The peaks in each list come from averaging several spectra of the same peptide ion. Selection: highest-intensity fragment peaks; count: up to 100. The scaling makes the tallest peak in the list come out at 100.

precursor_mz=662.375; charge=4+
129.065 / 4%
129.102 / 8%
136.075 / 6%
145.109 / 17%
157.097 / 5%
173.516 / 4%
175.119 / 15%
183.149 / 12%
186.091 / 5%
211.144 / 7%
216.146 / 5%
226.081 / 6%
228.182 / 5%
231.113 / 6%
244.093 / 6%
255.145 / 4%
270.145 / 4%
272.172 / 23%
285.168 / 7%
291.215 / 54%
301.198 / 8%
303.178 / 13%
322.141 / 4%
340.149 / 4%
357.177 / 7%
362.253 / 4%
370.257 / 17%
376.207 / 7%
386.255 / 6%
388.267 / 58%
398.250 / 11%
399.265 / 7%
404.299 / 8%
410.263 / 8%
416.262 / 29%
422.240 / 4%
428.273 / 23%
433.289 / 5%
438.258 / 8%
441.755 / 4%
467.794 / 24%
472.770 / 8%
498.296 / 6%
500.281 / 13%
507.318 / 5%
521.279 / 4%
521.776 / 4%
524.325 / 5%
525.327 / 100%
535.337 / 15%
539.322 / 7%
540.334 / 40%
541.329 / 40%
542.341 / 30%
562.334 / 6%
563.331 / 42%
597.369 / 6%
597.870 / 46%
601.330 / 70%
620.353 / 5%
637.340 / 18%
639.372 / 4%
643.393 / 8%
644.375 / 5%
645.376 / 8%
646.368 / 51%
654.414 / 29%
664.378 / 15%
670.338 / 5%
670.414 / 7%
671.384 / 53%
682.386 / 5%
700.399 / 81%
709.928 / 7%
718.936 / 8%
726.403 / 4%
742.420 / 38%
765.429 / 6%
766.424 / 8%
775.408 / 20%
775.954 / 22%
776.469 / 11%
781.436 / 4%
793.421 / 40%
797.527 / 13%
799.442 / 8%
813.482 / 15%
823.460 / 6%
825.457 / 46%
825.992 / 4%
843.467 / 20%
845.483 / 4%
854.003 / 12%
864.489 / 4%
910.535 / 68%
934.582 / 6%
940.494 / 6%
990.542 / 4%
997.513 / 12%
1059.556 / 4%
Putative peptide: [iTRAQ4plex]-ASIFTEFGVNEIIFHK[iTRAQ4plex]PHK[iTRAQ4plex]
How sure: 99%
Other contenders: none
Theoretical neutral mass: 2645.4695 Da
Intensity explained: 52%
Bond coverage: 18 of 18
Order not fixed by the main ion series: none
Marked peaks: 291.215 = y1; 428.273 = y2; 525.327 = y3; 797.527 = y4; 399.265 = y4(2+); 934.582 = y5; 467.794 = y5(2+); 541.329 = y6(2+); 597.870 = y7(2+); 654.414 = y8(2+); 718.936 = y9(2+); 775.954 = y10(2+); 854.003 = y12(2+); 216.146 = b1; 303.178 = b2; 416.262 = b3; 563.331 = b4; 664.378 = b5; 793.421 = b6; 940.494 = b7; 997.513 = b8; 410.263 = y2-H2O; 507.318 = y3-H2O; 709.928 = y9-H2O(2+); 845.483 = y12-NH3(2+); 285.168 = b2-H2O; 398.250 = b3-H2O; 646.368 = b5-H2O; 775.408 = b6-H2O; 388.267 = a3; 535.337 = a4; 765.429 = a6; 129.102 = int. GV-CO; 157.097 = int. GV; 226.081 = int. NE-H2O; 244.093 = int. NE; 357.177 = int. NEI; 370.257 = int. K[iTRAQ4plex]P; 644.375 = int. HK[iTRAQ4plex]PH; 670.414 = int. IFHK[iTRAQ4plex]; 145.109 = whole tag; 776.469 = y10(2+) isotope

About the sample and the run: Biological source: Plasmodium falciparum. Fragmentation by HCD.